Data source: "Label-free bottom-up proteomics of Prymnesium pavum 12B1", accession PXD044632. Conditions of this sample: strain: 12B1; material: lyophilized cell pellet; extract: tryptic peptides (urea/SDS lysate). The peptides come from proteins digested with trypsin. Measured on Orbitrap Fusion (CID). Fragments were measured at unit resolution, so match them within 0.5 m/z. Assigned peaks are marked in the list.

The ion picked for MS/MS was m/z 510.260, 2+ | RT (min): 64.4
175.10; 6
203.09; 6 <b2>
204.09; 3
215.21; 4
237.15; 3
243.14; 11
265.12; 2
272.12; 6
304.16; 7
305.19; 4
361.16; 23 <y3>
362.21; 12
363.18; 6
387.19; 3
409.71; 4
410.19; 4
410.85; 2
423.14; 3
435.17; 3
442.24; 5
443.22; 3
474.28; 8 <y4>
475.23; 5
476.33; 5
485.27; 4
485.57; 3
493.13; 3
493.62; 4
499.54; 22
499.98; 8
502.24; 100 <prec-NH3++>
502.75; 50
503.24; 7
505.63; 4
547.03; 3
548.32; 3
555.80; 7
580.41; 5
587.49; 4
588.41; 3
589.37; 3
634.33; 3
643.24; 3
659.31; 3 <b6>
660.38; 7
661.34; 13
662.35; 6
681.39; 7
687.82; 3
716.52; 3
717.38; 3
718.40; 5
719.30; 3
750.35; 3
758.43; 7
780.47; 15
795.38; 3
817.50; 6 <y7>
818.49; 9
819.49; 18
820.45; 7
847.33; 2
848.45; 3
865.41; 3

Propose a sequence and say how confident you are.
AMTELLGER (high)

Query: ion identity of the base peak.
The peak at m/z 502.24 comes from prec-NH3++, that is, the whole peptide after loss of ammonia.

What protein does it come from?
phosphopyruvate hydratase (AB1Y20_006690, A0AB34IZ43), residues 368 to 376 (shared; other genes: 1).

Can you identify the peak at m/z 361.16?
Ion: y3. m/z: 361.16. Corresponds to the last 3 residues (GER), charge 1+.